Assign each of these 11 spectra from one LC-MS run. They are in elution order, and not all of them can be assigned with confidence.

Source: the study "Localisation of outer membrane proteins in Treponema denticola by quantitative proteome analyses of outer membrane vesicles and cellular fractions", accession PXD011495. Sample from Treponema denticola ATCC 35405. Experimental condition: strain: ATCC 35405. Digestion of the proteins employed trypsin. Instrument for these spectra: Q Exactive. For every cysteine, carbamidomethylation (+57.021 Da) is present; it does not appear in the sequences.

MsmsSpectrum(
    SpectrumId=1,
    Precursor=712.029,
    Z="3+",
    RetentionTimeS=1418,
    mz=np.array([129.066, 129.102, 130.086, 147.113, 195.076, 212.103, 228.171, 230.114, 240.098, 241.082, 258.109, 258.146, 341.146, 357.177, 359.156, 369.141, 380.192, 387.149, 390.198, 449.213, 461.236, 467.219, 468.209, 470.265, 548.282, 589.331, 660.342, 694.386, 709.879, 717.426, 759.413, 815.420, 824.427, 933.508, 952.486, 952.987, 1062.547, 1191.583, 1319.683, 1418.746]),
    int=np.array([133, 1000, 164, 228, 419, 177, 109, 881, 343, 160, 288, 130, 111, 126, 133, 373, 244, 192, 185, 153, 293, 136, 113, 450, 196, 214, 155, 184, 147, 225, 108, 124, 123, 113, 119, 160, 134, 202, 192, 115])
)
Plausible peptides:
#1 QEVLFMLHTPKSM(+15.99)AEVEK with an M+1 precursor [50%]
#2 QEVLFM(+15.99)LHTPKSMAEVEK with an M+1 precursor [40%]
The doubt is over which residue is modified.
Assignments, taking the likeliest candidate:
y1-18	129.102
y1-17	130.086
y1	147.113
a2	230.114
b2-18	240.098
b2-17	241.082
b2	258.109
y2-18	258.146
b3	357.177
b4	470.265
b14(2+)	815.420

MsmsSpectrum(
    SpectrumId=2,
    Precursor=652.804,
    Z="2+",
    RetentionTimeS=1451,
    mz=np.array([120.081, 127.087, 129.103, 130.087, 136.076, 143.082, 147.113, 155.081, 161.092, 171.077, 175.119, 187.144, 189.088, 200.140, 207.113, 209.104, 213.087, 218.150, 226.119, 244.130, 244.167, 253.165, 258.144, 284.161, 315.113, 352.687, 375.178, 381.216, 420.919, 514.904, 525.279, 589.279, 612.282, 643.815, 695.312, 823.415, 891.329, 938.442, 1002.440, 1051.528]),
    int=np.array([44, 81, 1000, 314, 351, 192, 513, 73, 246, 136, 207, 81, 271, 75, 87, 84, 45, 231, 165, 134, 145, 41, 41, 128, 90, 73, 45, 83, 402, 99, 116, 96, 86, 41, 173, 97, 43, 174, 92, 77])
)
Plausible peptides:
#1 STLDKM(+15.99)CAYAK with an M+1 precursor [99%]
Matched intensity: 60%
Order taken from the database: S1-T2, D4-M6, C7-A8
Assignments:
y1-18	129.103
y1-17	130.087
immonium Y	136.076
y1	147.113
a2	161.092
b2-18	171.077
b2	189.088
y2-18	200.140
y2	218.150
b3-18	284.161
y3	381.216
y5	612.282
y7-64	823.415
y8-64	938.442
y8	1002.440
y9-64	1051.528

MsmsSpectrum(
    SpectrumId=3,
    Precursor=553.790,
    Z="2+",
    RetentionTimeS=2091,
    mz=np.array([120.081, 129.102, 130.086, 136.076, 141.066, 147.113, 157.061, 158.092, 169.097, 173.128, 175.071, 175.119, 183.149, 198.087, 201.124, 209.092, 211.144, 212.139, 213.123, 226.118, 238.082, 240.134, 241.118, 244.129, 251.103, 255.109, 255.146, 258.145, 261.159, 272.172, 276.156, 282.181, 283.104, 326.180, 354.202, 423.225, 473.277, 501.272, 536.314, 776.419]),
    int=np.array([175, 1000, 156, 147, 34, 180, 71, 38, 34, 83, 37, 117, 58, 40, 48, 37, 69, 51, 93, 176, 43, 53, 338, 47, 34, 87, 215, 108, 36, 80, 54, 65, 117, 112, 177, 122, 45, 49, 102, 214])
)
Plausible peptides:
#1 SDKPE(+14.02)IFEK [85%]
Matched intensity: 50%
Order taken from the database: S1-K3, P4-E5
Assignments:
immonium F	120.081
y1-18	129.102
y1-17	130.086
y1	147.113
a2	175.071
y2-18	258.145
y2	276.156
int(PE(+14.02)I)	354.202
y3	423.225
y8-18(2+)	501.272
y4	536.314
y6	776.419

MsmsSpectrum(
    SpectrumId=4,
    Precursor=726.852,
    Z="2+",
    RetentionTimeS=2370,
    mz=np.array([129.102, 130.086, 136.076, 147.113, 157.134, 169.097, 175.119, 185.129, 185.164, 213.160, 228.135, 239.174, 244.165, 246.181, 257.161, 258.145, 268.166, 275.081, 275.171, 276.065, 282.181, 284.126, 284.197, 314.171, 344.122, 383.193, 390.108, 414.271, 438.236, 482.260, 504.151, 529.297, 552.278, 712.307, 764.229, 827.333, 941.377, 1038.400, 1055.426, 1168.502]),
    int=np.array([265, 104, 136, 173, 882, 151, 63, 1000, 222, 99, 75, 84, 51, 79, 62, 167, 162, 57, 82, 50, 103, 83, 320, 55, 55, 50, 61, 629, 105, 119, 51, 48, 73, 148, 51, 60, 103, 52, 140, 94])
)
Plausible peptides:
#1 AIVLNNDCNYQK with an M+1 precursor [99%]
Matched intensity: 73%
Order taken from the database: A1-I2
Assignments:
y1-18	129.102
y1-17	130.086
immonium Y	136.076
y1	147.113
a2	157.134
b2	185.129
int(IV-28)	185.164
int(IV)	213.160
int(LN)	228.135
y2-18	257.161
y2-17	258.145
int(CN)	275.081
y2	275.171
int(DC)	276.065
b3	284.197
int(NND)	344.122
int(NDC)	390.108
y3	438.236
int(NNDC)	504.151
y4	552.278
y5	712.307
y6	827.333
y7	941.377
y8-17	1038.400
y8	1055.426
y9	1168.502

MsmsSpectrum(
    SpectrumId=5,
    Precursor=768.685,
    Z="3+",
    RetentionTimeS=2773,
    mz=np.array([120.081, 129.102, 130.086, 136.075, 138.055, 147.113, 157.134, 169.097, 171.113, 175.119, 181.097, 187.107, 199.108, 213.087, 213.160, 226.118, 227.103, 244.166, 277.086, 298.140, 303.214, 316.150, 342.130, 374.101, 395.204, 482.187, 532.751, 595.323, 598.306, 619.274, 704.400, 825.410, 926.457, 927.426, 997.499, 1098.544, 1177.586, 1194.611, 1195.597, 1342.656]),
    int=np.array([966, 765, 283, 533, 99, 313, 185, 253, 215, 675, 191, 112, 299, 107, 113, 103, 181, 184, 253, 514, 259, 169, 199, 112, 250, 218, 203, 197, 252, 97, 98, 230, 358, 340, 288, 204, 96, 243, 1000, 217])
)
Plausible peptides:
#1 VSEM(+15.99)PEDGTFPTATTQ(+0.98)YEKR [95%]
Matched intensity: 67%
Order taken from the database: V1-S2, M4-T9, T15-Q16, Y17-E18
Assignments:
immonium F	120.081
immonium Y	136.075
b2-18	169.097
int(PT-28)	171.113
y1	175.119
int(PT-18)	181.097
b2	187.107
int(PT)	199.108
int(PE)	227.103
int(EM(+15.99))	277.086
b3-18	298.140
y2	303.214
b3	316.150
int(PED)	342.130
y4	595.323
y10(2+)	598.306
y6	825.410
y7	926.457
y8	997.499
y9	1098.544
y10-18	1177.586
y10	1195.597
y11	1342.656

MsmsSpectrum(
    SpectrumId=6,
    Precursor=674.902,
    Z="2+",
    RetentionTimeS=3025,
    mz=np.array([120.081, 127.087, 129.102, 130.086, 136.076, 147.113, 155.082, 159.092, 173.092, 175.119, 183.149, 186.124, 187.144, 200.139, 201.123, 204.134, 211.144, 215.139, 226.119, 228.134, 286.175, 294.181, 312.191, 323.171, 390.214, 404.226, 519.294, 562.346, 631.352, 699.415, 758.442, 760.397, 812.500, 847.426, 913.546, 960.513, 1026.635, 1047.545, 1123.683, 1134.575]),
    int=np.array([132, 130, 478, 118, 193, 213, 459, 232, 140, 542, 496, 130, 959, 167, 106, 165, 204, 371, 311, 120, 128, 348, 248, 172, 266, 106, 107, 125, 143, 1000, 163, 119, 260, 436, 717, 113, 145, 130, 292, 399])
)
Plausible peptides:
#1 (+26.02)-AGAPITLPAKVER [65%]
Assignments:
a2	127.087
b2	155.082
y1	175.119
b3	226.119
int(PIT-18)	294.181
int(PIT)	312.191
b4	323.171
b6-18	519.294
y10(2+)	562.346
y6	699.415
y7	812.500
y8	913.546
y9	1026.635
y10	1123.683

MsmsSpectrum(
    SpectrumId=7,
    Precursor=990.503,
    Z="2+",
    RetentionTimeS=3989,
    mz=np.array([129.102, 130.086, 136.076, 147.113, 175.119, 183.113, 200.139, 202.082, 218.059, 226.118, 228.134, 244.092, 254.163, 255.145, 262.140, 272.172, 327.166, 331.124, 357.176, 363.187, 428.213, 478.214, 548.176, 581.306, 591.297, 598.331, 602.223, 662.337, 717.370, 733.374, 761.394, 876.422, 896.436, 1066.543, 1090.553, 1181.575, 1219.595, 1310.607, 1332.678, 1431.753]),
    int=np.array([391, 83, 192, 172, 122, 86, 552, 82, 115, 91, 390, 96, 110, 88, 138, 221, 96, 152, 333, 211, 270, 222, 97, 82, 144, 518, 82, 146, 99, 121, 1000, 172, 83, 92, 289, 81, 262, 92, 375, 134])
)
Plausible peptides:
#1 NIEALKEDGLYAAIDTDK with an M+1 precursor [99%]
Matched intensity: 46%
Order taken from the database: N1-I2, L5-K6, G9-L10
Assignments:
y1-18	129.102
y1-17	130.086
immonium Y	136.076
y1	147.113
a2	200.139
b2	228.134
y2	262.140
b3	357.176
y3	363.187
b4	428.213
y4	478.214
y5	591.297
y6	662.337
y7	733.374
y8	896.436
y10	1066.543
y11	1181.575
y12	1310.607

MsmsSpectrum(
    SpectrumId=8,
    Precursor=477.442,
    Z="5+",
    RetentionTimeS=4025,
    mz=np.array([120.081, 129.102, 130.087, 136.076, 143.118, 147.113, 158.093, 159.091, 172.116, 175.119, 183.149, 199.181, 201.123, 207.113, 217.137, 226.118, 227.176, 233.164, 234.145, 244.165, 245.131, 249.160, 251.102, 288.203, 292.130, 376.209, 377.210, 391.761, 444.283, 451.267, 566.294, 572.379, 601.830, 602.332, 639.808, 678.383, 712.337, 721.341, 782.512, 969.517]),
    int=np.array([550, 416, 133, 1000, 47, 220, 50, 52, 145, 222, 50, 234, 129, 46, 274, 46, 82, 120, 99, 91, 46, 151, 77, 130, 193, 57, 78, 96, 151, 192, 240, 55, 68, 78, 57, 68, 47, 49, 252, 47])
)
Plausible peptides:
#1 LDKNDKYHYTYYVLDYIR with an M+1 precursor [90%]
Matched intensity: 34%
Order taken from the database: L1-T10, Y12-L14
Assignments:
immonium Y	136.076
y1-17	158.093
y1	175.119
a2	201.123
y2	288.203
y3	451.267
y4	566.294
b10(2+)	639.808
b11-18(2+)	712.337
b11(2+)	721.341

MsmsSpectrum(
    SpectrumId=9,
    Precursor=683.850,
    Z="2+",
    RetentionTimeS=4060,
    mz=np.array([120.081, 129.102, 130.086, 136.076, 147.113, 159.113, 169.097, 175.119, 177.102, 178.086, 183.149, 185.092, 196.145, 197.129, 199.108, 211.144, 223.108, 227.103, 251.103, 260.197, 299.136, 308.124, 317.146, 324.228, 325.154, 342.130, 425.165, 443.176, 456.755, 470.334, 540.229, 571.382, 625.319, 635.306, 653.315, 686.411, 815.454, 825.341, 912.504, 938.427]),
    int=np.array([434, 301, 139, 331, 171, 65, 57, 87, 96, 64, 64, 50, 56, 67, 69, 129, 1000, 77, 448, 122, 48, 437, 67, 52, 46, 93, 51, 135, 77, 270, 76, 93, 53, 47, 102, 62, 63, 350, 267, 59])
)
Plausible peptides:
#1 SYGFPEDTPIIK [99%]
Matched intensity: 80%
Order taken from the database: S1-Y2, P9-I10
Assignments:
immonium F	120.081
y1-18	129.102
y1-17	130.086
immonium Y	136.076
y1	147.113
int(PI-28)	183.149
int(TP)	199.108
int(PI)	211.144
a2	223.108
int(PE)	227.103
b2	251.103
y2	260.197
b3	308.124
int(PII)	324.228
int(PED)	342.130
int(PEDT)	443.176
y8(2+)	456.755
y4	470.334
int(PEDTP)	540.229
y5	571.382
int(PEDTPI)	653.315
y6	686.411
y7	815.454
y8	912.504

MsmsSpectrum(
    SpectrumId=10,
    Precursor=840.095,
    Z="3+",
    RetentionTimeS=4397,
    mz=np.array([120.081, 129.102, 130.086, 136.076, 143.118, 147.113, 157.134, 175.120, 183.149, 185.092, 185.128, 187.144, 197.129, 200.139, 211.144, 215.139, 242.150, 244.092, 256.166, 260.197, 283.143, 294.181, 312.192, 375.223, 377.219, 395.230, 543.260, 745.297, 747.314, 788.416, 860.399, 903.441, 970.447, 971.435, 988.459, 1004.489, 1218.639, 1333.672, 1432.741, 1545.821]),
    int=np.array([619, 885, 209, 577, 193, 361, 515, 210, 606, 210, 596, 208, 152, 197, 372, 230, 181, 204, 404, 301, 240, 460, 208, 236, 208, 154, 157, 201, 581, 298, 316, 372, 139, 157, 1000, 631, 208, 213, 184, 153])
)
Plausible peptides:
#1 KGDDTTELQPLTTITN(+0.98)GNEIDLK with an M+1 precursor [90%]
Matched intensity: 65%
Order taken from the database: K1-E7, L11-I14, G17-I20
Assignments:
y1-18	129.102
y1-17	130.086
y1	147.113
int(PL-28)	183.149
int(LT-28)	187.144
int(LT-18)	197.129
int(PL)	211.144
int(LT)	215.139
int(LQ)	242.150
int(NE)	244.092
y2	260.197
b3-18	283.143
int(PLT-18)	294.181
int(PLT)	312.192
y3	375.223
b10(2+)	543.260
b7	747.314
y7	788.416
b8	860.399
y8	903.441
b9-18	970.447
b9-17	971.435
b9	988.459
y9	1004.489
y13	1432.741

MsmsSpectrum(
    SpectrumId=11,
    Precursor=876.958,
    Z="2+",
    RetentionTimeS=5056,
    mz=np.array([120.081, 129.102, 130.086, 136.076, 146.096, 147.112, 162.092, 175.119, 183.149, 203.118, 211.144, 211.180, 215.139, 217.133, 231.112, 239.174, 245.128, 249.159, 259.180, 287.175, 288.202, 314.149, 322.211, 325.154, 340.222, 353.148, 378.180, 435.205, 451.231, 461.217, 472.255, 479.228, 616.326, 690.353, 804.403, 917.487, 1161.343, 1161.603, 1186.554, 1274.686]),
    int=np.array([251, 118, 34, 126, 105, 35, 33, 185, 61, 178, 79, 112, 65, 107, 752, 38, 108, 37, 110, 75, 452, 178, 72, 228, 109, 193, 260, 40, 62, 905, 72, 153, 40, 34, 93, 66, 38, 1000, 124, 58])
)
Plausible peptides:
#1 (+26.02)-FGFTIPFLNWTDLR [90%]
Matched intensity: 74%
Order taken from the database: F1-G2, P6-F7, W10-D12
Assignments:
immonium F	120.081
a1	146.096
y1	175.119
int(IP-28)	183.149
a2	203.118
int(IP)	211.144
int(TI)	215.139
int(PF-28)	217.133
b2	231.112
int(PF)	245.128
y2	288.202
b3	378.180
a4	451.231
b4-18	461.217
int(PFLN)	472.255
b4	479.228
y5	690.353
y6	804.403
y7	917.487
y9	1161.603
y10	1274.686